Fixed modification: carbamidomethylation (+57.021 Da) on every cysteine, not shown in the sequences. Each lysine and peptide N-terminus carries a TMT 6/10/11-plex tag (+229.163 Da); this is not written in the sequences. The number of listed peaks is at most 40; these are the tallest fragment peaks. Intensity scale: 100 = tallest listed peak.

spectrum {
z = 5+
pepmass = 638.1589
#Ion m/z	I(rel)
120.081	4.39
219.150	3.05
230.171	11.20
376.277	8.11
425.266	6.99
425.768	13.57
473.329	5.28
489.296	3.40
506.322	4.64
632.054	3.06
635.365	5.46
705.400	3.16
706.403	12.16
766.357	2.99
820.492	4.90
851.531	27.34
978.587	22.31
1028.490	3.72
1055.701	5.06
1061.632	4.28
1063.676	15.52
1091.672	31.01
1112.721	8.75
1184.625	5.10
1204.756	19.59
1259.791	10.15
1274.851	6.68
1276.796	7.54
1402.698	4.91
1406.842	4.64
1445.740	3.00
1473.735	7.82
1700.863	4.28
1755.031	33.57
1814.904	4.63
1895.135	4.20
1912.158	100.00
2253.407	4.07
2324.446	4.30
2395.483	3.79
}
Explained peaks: 376.277 y1, 473.329 y2, 1055.701 y5, 1112.721 y6, 1259.791 y7, 1184.625 b8, 1402.698 b10, 1473.735 b11, 1700.863 b13, 1814.904 b14, 1445.740 a11, 120.081 imm(F), 230.171 tag ion
Top hit: QTQQRPTDMSALNNLFGPQKPK (strong)
PTMs: only the fixed ones; Calculated mass: 3185.7588 Da; Explained intensity: 19%; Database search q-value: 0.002; Protein match: SCY1-like protein 2 (SCYL2, Q6P3W7); Residues: 829-850; Species: Homo sapiens; Order not shown by the fragments: Q1-D8, M9-S10, L12-N13, P18-K20

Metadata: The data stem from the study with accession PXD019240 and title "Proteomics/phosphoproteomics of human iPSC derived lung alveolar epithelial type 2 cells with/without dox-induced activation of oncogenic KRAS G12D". The sample material stems from Homo sapiens. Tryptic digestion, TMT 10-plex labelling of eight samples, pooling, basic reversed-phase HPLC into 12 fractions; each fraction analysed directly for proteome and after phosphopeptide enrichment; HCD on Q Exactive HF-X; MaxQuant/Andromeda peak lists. Sample details: strain: iPSC line with NKX2-1 GFP and SFTPC tdTomato reporters; material: iPSC-derived alveolar epithelial type 2 cells; genotype: doxycycline-inducible KRAS G12D in AAVS1; extract: whole proteome; tmt mix: doxycycline vs vehicle. The sample was digested using trypsin. The mass spectrometer was Q Exactive HF-X. These are deconvoluted peaks, so an ion of higher charge, the precursor included, can appear at its 1+ m/z.